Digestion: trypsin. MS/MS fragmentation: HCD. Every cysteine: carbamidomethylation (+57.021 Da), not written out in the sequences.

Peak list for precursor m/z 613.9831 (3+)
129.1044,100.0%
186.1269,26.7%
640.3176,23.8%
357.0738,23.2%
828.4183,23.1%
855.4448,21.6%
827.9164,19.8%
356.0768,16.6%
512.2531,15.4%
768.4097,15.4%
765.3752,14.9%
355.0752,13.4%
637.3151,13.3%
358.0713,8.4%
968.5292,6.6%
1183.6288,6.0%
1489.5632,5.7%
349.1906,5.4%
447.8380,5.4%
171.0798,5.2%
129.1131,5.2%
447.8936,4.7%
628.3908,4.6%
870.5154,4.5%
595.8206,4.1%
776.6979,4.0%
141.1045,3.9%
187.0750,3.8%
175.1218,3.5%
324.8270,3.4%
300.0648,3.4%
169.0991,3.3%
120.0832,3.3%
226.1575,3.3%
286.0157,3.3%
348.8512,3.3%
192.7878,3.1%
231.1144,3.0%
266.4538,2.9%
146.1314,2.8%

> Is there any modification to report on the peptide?
Negative.

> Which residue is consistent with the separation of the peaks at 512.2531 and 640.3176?
The observed gap, 128.0645, agrees with the residue mass of glutamine (Q), 128.0586.

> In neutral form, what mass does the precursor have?
Result 1838.927 Da; calc: (m/z − 1.00728) × 3.

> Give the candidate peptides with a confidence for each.
GKGEGDLSQLSKQYSSR, probability 99%

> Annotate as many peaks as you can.
- b2-NH3, 169.0991
- y1, 175.1218
- b2, 186.1269
- y3, 349.1906
- y4, 512.2531
- y5, 640.3176
- y6, 768.4097
- y15++, 827.9164
- y15++ M+1, 828.4183
- y7, 855.4448
- y8, 968.5292
- y10, 1183.6288

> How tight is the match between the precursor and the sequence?
Using the theoretical m/z of 613.9780, one obtains an error of +8.3 ppm.

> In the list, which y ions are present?
y1, y3, y4, y5, y6, y7, y8, y10 and y15.